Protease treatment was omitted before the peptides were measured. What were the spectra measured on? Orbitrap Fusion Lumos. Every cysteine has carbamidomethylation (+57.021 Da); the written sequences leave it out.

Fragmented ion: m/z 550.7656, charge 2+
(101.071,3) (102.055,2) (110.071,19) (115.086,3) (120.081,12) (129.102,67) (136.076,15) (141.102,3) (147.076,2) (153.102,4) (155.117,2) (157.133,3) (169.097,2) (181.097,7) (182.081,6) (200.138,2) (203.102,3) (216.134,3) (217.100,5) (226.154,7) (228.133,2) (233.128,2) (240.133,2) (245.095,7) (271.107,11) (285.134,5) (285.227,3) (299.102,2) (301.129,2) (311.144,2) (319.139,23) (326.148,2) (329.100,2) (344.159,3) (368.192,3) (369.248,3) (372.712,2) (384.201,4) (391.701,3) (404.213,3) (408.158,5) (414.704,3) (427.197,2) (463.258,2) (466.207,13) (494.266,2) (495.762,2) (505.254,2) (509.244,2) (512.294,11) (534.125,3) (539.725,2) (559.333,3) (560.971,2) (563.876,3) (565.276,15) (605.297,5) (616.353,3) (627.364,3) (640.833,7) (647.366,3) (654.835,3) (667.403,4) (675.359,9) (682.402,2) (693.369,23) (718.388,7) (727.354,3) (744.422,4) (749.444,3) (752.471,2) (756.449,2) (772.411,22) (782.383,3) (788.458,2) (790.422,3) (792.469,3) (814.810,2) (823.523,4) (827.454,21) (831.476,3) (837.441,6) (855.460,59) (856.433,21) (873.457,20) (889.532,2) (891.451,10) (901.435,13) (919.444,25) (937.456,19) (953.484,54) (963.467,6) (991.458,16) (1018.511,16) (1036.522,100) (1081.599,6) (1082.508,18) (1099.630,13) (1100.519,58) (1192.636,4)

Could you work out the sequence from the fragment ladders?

Taking the precursor at m/z 550.7656 with its charge of 2+, we get a neutral mass of 1099.517 Da.

y ions in order from the C-terminus, measured from water plus a proton (19.018):
y1 182.081: +163.063 = Y
y2 319.139: +137.058 = H
y3 466.207: +147.068 = F
y4 565.276: +99.069 = V
y5 693.369: +128.093 = K
y6 856.433: +163.064 = Y
y7 953.484: +97.051 = P
MH+ - last y ion: 147.04 = M(+15.99)

The b ions, taken from the N-terminus, build up from a proton (1.007):
b2 245.095: +244.088 = a gap (could be D + E, or M(+15.99) + P, in either order)
b3 408.158: +163.063 = Y
b? 782.383: +374.225 = residues not identified by this step
b? 919.444: +137.061 = H
Last b ion to whole peptide (MH+, less water): 163.07 = Y

Calculated mass 1099.516 Da; matched peptide M[+15.9949]PYKVFHY.

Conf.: almost certain, 99%
Matched peaks: 182.081 (y1) | 319.139 (y2) | 466.207 (y3) | 565.276 (y4) | 693.369 (y5) | 856.433 (y6) | 953.484 (y7) | 245.095 (b2) | 408.158 (b3) | 782.383 (b6) | 391.701 (b6++) | 919.444 (b7) | 301.129 (y2-H2O) | 181.097 (b2-CH4SO) | 344.159 (b3-CH4SO) | 718.388 (b6-CH4SO) | 901.435 (b7-H2O) | 217.100 (a2) | 891.451 (a7) | 1100.519 (parent) | 384.201 (int(VFH)) | 512.294 (int(KVFH)) | 772.411 (int(PYKVFH)) | 110.071 (H immonium) | 120.081 (F immonium) | 136.076 (Y immonium)